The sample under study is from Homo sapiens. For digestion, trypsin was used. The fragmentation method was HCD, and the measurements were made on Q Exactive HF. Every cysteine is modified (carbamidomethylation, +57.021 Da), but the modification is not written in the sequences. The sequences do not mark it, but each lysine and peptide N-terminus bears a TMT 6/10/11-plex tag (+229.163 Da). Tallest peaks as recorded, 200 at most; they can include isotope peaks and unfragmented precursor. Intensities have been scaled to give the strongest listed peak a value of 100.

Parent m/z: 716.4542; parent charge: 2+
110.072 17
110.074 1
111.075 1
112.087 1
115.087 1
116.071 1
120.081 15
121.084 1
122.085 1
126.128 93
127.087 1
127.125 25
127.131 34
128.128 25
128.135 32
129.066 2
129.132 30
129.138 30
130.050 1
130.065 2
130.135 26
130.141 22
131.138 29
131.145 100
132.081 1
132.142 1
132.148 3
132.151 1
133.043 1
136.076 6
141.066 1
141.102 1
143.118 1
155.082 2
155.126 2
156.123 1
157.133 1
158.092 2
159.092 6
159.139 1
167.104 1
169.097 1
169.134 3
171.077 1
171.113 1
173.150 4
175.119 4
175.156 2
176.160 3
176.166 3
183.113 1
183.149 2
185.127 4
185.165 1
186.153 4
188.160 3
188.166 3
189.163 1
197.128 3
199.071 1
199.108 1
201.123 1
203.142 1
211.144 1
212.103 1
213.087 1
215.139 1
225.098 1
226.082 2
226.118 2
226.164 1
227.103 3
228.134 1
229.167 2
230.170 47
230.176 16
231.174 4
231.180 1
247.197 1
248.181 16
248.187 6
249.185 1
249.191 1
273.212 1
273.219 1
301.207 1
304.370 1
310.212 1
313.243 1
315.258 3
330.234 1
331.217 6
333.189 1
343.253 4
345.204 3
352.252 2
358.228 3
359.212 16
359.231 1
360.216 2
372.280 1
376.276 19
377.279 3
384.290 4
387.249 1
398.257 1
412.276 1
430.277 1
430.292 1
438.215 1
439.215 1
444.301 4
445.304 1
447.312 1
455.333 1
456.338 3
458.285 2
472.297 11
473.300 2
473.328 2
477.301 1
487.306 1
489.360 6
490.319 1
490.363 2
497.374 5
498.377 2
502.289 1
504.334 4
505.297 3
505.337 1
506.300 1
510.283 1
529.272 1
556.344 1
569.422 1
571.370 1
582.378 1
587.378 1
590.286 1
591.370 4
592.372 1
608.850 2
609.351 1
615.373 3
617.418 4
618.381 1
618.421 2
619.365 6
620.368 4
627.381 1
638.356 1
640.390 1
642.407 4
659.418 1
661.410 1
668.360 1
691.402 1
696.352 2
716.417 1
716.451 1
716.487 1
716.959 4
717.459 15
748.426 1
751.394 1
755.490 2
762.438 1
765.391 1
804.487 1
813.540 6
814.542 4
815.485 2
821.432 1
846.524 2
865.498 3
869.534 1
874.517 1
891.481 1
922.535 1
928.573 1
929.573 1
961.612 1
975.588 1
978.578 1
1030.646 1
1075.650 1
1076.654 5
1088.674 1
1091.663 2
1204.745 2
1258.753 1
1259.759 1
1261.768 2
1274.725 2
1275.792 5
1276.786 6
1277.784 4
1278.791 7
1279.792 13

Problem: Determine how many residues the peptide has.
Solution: Its length is 8 residues.

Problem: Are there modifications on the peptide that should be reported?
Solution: No reportable modification.

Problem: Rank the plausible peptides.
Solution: ELFPVLQK (confidence 98%)

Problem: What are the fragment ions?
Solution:
120.081	immonium F
121.084	immonium F isotope
126.128	reporter ion
127.125	reporter ion
127.131	reporter ion
128.128	reporter ion
128.135	reporter ion
129.132	reporter ion
129.138	reporter ion
130.135	reporter ion
130.141	reporter ion
131.138	reporter ion
131.145	reporter ion
132.142	reporter ion isotope
132.148	reporter ion isotope
230.170	intact tag
231.174	intact tag isotope
310.212	int(PVL)
331.217	a1
359.212	b1
360.216	b1 isotope
376.276	y1
377.279	y1 isotope
444.301	a2
445.304	a2 isotope
472.297	b2
473.300	b2 isotope
487.306	y2-17
504.334	y2
505.337	y2 isotope
591.370	a3
592.372	a3 isotope
617.418	y3
618.421	y3 isotope
619.365	b3
620.368	b3 isotope
716.451	prec^2+
813.540	y5
814.542	y5 isotope
815.485	b5
928.573	b6
929.573	b6 isotope